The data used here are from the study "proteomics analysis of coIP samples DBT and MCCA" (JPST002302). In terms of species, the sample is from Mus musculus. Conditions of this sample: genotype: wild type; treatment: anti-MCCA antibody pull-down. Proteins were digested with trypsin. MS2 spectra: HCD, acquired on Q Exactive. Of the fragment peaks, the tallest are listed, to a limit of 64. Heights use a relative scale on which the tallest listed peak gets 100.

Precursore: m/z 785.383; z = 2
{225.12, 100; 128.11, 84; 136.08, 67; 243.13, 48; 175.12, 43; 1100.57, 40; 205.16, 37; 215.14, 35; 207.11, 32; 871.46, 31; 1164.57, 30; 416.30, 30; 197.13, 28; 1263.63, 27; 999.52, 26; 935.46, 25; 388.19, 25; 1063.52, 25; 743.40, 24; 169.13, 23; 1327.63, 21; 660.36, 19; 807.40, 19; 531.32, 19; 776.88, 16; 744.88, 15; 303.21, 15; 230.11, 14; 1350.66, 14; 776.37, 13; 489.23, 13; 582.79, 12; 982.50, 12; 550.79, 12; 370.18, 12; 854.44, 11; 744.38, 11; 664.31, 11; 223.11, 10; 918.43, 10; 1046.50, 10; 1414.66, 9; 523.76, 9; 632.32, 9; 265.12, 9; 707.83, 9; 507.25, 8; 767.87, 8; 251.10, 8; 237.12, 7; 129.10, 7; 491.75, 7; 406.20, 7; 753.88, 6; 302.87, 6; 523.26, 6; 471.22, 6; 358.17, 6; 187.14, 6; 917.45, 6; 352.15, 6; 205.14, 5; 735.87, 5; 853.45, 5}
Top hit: [+42.0106]-LSYTQQM[+15.9949]EDLKR 90%
PTMs: acetylation on the N-terminus and oxidation on M7
Explained intensity: 79%
Bonds covered: 11 of 11
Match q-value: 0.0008
Source protein: Myosin-6 (Myh6, Q02566)
Location: 1308-1319
Peak annotations: y1 175.12; y2 303.21; y3 416.30; y4 531.32; y5 660.36; y6 807.40; y7 935.46; y8 1063.52; y9 1164.57; y9²⁺ 582.79; y10 1327.63; y10²⁺ 664.31; y11 1414.66; y11²⁺ 707.83; b2 243.13; b3 406.20; b4 507.25; y6-CH4SO 743.40; y7-CH4SO 871.46; y7-H2O 917.45; y7-NH3 918.43; y8-CH4SO 999.52; y8-NH3 1046.50; y8-H2O²⁺ 523.26; y9-CH4SO 1100.57; y9-CH4SO²⁺ 550.79; y10-CH4SO 1263.63; y10-CH4SO²⁺ 632.32; y11-CH4SO 1350.66; b2-H2O 225.12; b3-H2O 388.19; b4-H2O 489.23; a1 128.11; a2 215.14; p-H2O²⁺ 776.37; int. SY-CO 223.11; int. TQ 230.11; int. YT-CO 237.12; int. SY 251.10; int. YT 265.12; int. SYT 352.15; int. TQQ 358.17; imm Y 136.08; p-H2O²⁺ isotope 776.88